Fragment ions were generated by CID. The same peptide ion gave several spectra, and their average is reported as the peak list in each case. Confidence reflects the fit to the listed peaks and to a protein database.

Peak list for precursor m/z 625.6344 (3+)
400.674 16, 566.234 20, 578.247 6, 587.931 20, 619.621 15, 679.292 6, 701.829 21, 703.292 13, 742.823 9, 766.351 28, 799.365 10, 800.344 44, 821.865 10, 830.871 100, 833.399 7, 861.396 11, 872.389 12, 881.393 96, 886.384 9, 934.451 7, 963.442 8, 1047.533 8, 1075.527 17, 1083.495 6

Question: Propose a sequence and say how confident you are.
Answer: {"LTEEYRPSVPHC[Carbamidomethyl]GAMK": 0.99}

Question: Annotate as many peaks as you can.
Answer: 400.674 -> y7(2+), 566.234 -> y5, 578.247 -> int EEYR, 587.931 -> y15(3+), 619.621 -> p-18(3+), 701.829 -> y12(2+), 703.292 -> y6, 766.351 -> y13(2+), 799.365 -> b14(2+), 800.344 -> y7, 821.865 -> y14-18(2+), 830.871 -> y14(2+), 881.393 -> y15(2+), 1047.533 -> a9, 1075.527 -> b9, 1083.495 -> y10